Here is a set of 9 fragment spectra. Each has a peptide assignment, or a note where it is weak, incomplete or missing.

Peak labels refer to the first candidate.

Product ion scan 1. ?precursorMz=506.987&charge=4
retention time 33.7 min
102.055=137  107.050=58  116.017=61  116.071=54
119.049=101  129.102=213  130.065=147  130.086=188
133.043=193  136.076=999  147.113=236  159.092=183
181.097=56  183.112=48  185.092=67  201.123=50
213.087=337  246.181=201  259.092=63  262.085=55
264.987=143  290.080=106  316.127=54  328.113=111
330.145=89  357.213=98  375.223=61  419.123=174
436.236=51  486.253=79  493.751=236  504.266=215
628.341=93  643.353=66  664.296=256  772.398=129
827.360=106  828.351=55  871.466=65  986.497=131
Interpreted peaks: imm(E) 102.055 | b2++ 129.102 | y1-NH3 130.086 | imm(C(cam)) 133.043 | imm(Y) 136.076 | y1 147.113 | imm(W) 159.092 | int DP-CO 185.092 | int DP 213.087 | y2 246.181 | int EE 259.092 | int C[Carbamidomethyl]E-CO 262.085 | int C[Carbamidomethyl]E 290.080 | int EW 316.127 | int DPD 328.113 | y3-H2O 357.213 | y3 375.223 | int C[Carbamidomethyl]EE 419.123 | b7++ 436.236 | y4-H2O 486.253 | b8++ 493.751 | y4 504.266 | b5 643.353 | y5 664.296 | b6 772.398 | y6 827.360 | b7 871.466 | b8 986.497
Potential peptides:
1. KKAEWEVDPDYC[Carbamidomethyl]EEVK	confident, 99%

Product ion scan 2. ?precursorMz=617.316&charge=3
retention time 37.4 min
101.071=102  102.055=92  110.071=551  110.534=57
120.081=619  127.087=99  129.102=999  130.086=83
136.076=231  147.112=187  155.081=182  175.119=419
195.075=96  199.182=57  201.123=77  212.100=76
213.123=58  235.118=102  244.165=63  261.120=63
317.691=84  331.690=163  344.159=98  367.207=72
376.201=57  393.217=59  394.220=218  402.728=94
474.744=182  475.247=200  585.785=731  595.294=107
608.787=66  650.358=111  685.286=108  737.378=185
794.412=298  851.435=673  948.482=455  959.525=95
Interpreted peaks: imm(Q) 101.071 | imm(H) 110.071 | b2-H2O++ 120.081 | int PG-CO 127.087 | imm(Y) 136.076 | int PG 155.081 | y1 175.119 | int TV 201.123 | int PGG 212.100 | int HP 235.118 | int PY 261.120 | y3-NH3 376.201 | y3 393.217 | b3 394.220 | y10++ 474.744 | y10++ M+1 475.247 | y6 650.358 | b6-H2O 737.378 | y8 794.412 | y9 851.435 | y10 948.482
Potential peptides:
1. KQHPYTFPGGSGTVFAR	probable, 90%

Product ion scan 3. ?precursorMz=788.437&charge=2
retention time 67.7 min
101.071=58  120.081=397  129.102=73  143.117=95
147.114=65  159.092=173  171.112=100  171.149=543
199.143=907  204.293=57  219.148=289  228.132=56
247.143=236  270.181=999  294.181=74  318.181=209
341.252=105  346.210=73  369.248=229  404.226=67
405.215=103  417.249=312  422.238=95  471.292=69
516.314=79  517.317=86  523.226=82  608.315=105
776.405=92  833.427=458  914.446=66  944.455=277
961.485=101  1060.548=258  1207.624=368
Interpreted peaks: imm(Q) 101.071 | imm(F) 120.081 | y1-H2O 129.102 | int VA-CO 143.117 | y1 147.114 | imm(W) 159.092 | int VA 171.112 | a2 171.149 | b2 199.143 | int VF-CO 219.148 | int VQ 228.132 | int VF 247.143 | b3 270.181 | y2 294.181 | int AVF 318.181 | a4 341.252 | int VFV 346.210 | b4 369.248 | y3-H2O 404.226 | y3-NH3 405.215 | int VAVF 417.249 | y3 422.238 | b5 516.314 | y4 608.315 | y6 776.405 | y7 833.427 | y8-NH3 944.455 | y8 961.485 | y9 1060.548 | y10 1207.624
Potential peptides:
1. VVAVFVQGPAWQFK	confident, 99%

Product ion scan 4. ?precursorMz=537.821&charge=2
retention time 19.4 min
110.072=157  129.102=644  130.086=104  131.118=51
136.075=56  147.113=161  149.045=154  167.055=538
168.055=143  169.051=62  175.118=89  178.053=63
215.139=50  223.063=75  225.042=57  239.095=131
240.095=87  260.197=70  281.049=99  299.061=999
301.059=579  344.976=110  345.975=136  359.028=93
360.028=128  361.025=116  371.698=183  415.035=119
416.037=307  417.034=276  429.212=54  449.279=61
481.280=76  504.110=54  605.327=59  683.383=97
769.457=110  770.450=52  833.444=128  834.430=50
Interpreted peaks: y1-H2O 129.102 | y1-NH3 130.086 | y1 147.113 | y2 260.197 | y9-CH4SO++ 449.279 | y9++ 481.280 | y8-CH4SO 769.457 | y8 833.444
Potential peptides:
1. IKGNM[Oxidation]ALAIK	probable, 90%

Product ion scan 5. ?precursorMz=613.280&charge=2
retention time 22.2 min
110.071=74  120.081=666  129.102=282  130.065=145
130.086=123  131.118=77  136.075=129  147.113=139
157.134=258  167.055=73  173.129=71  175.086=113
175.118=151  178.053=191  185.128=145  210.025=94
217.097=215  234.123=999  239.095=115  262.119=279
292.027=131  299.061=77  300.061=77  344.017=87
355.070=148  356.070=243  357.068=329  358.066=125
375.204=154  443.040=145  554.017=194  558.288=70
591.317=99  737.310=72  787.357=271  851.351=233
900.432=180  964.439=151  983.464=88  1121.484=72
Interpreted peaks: imm(F) 120.081 | y1-H2O 129.102 | y1-NH3 130.086 | y1 147.113 | a2 234.123 | b2 262.119 | b3 375.204 | y5-CH4SO 558.288 | y6 737.310 | y7-CH4SO 787.357 | y7 851.351 | y8 964.439
Potential peptides:
1. NFINDEM[Oxidation]QAK	probable, 90%

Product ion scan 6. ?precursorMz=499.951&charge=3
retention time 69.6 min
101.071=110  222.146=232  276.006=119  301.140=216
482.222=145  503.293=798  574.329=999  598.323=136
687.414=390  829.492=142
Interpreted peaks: a1 101.071 | b5-NH3 482.222 | y4 503.293 | y5 574.329 | b6 598.323 | y6 687.414 | y8 829.492
Potential peptides:
1. QLGAEVAAALASLQR	probable, 90%

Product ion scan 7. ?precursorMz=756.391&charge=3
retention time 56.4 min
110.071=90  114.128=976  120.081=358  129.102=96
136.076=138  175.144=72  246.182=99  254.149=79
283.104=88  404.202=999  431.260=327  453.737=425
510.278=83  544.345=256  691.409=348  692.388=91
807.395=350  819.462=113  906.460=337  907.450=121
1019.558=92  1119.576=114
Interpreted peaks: imm(F) 120.081 | y1-H2O 129.102 | y2 246.182 | b7++ 404.202 | y8++ 453.737 | b7 807.395 | y8 906.460
Potential peptides:
1. EFSRSSLFFLFKESGVC[Carbamidomethyl]VK	possible, 60%

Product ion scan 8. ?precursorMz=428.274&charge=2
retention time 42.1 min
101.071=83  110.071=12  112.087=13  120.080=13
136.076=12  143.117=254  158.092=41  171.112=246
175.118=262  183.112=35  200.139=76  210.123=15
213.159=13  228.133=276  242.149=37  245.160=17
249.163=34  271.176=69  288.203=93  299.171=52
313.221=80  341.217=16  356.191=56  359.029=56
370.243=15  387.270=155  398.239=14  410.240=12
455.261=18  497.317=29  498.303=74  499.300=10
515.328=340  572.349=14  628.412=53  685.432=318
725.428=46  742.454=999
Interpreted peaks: imm(Q) 101.071 | imm(R-NH3) 112.087 | a2 143.117 | y1-NH3 158.092 | b2 171.112 | y1 175.118 | a3 200.139 | b3-H2O 210.123 | int VL 213.159 | b3 228.133 | int LQ 242.149 | y2-NH3 271.176 | y2 288.203 | int GLQ 299.171 | a4 313.221 | b4 341.217 | int GGLQ 356.191 | y3-NH3 370.243 | y3 387.270 | int GLQV 398.239 | y4-H2O 497.317 | y4-NH3 498.303 | y4 515.328 | y5 628.412 | y6 685.432 | y7-NH3 725.428 | y7 742.454
Potential peptides:
1. LGGLQVLR	confident, 99%

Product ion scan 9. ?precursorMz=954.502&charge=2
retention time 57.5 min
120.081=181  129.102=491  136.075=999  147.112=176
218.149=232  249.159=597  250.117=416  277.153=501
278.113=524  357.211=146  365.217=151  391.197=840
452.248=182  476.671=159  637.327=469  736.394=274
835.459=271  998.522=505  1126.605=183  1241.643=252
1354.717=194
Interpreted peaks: imm(F) 120.081 | y1-H2O 129.102 | imm(Y) 136.075 | y1 147.112 | y2 218.149 | a2 249.159 | int YN-CO 250.117 | b2 277.153 | int YN 278.113 | int LDK 357.211 | y3 365.217 | b3 391.197 | y4 452.248 | y6 637.327 | y7 736.394 | y8 835.459 | y9 998.522 | y11 1241.643 | y12 1354.717
Potential peptides:
1. IYNYLDKYVVGQSFAK	confident, 99%

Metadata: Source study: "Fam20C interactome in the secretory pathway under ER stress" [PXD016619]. The origin of the sample is Homo sapiens. Sample details: strain: HepG2; material: cells; genotype: FLAG-tagged Fam20C overexpression; extract: anti-FLAG immunoprecipitation, in-gel digest. Proteins were proteolysed with trypsin. Mass spectrometer: Q Exactive. Fragmentation method: HCD.